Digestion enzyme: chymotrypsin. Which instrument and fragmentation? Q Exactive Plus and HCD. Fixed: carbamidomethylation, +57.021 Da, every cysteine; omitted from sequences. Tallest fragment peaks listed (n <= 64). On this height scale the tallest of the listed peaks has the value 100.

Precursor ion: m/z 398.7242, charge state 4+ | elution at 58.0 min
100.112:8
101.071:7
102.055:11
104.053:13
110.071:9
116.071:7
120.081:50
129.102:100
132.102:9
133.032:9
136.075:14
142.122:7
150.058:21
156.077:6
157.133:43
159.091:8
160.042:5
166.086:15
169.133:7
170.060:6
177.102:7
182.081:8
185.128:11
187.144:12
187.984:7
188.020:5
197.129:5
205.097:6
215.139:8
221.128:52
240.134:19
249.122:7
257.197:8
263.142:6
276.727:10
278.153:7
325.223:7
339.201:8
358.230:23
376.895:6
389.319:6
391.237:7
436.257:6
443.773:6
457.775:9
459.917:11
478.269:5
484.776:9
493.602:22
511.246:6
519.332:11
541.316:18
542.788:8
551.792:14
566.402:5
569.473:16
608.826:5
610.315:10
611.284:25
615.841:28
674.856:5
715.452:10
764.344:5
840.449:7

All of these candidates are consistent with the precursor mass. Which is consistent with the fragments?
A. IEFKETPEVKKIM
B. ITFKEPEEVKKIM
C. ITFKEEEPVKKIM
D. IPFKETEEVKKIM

Which one? C, ITFKEEEPVKKIM. Per candidate, the matched b and y ions number 5 for A, 9 for B, 11 for C and 5 for D.

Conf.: high
Peak identities: E immonium 102.055, M immonium 104.053, F immonium 120.081, y1 150.058, a2 187.144, b2-H2O 197.129, b2 215.139, y2 263.142, int PVK 325.223, y6^2+ 358.230, y3 391.237, y11^3+ 459.917, y8-H2O^2+ 478.269, y12^3+ 493.602, y4 519.332, y9-H2O^2+ 542.788, y9^2+ 551.792, int PVKKI 566.402, y10^2+ 615.841, y6 715.452